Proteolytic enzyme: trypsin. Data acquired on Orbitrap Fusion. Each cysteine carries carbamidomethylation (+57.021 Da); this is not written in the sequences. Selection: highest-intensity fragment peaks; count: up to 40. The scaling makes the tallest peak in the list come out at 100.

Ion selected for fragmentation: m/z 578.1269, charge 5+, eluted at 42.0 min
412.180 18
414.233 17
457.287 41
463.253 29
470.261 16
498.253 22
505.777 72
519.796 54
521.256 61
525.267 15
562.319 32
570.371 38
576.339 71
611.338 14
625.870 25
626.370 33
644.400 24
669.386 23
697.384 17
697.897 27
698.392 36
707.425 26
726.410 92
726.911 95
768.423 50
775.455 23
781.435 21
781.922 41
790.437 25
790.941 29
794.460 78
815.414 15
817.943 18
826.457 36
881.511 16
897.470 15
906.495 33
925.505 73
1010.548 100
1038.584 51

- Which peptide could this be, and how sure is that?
  IEAAKPTIDAILAQGGSVILMSHLGRPK
How sure: 0.99
Lower-ranked matches: none

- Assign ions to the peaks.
    457.287 y4
  570.371 y5
  707.425 y6
  794.460 y7
  925.505 y8
  463.253 y8²⁺
  1038.584 y9
  519.796 y9²⁺
  576.339 y10²⁺
  625.870 y11²⁺
  669.386 y12²⁺
  697.897 y13²⁺
  726.410 y14²⁺
  790.437 y15²⁺
  470.261 b9²⁺
  1010.548 b10
  505.777 b10²⁺
  562.319 b11²⁺
  781.435 y15-H2O²⁺
  781.922 y15-NH3²⁺
  498.253 internal-PTIDA
  611.338 internal-PTIDAI
  626.370 y11²⁺ iso1
  698.392 y13²⁺ iso1
  726.911 y14²⁺ iso1
  790.941 y15²⁺ iso1

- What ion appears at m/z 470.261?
  m/z 470.261, ion b9²⁺, the first 9 residues (IEAAKPTID), charge 2+.

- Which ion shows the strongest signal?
  The signal at m/z 1010.548 corresponds to b10, namely the first 10 residues (IEAAKPTIDA), charge 1+.

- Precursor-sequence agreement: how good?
  Using the theoretical m/z of 578.1305, one obtains an error of -6.2 ppm.

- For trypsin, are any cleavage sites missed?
  No site was missed.